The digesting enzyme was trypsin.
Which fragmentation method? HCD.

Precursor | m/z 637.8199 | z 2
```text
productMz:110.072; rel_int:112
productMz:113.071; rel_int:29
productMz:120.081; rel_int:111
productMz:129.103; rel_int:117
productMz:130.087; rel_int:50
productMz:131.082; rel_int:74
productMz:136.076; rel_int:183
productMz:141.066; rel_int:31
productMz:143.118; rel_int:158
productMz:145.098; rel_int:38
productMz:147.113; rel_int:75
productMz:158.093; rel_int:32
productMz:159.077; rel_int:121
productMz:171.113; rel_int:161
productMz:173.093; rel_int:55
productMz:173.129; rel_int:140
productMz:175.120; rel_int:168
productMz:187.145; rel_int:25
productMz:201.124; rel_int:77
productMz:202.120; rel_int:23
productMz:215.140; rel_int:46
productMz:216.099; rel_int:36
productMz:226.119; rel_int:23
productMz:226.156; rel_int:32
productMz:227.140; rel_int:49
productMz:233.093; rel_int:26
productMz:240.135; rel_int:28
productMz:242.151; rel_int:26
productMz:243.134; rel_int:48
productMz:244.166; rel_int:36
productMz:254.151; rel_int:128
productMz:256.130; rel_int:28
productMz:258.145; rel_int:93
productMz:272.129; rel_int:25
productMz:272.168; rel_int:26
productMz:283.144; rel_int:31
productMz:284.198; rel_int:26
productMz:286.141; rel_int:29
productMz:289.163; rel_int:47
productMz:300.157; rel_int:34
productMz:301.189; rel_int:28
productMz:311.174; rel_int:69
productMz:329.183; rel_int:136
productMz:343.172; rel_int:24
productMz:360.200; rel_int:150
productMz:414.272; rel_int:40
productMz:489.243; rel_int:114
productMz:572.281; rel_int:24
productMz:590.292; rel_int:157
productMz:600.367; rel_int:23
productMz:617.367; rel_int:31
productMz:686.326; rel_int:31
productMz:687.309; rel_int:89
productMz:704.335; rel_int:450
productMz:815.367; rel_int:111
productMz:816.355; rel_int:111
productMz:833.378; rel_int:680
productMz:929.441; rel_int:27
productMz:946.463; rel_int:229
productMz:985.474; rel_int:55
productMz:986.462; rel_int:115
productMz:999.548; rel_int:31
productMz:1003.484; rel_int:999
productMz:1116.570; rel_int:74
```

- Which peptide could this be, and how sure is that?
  {"ASIGLENTEANR": "99%"}

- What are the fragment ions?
  131.08 → a2+
141.07 → b2-H2O+
143.12 → int. IG-CO
158.09 → y1-NH3+
159.08 → b2+
171.11 → int. IG
173.13 → int. SI-CO
175.12 → y1+
201.12 → int. SI
215.14 → int. LE-CO
216.10 → int. NT
240.14 → int. SIG-H2O
243.13 → int. LE
244.17 → a3+
254.15 → b3-H2O+
258.15 → int. SIG
284.20 → int. IGL
289.16 → y2+
300.16 → int. GLE
301.19 → a4+
311.17 → b4-H2O+
329.18 → b4+
343.17 → y3-NH3+
360.20 → y3+
489.24 → y4+
572.28 → y5-H2O+
590.29 → y5+
686.33 → y6-H2O+
687.31 → y6-NH3+
704.34 → y6+
815.37 → y7-H2O+
816.36 → y7-NH3+
833.38 → y7+
929.44 → y8-NH3+
946.46 → y8+
985.47 → y9-H2O+
1003.48 → y9+
1116.57 → y10+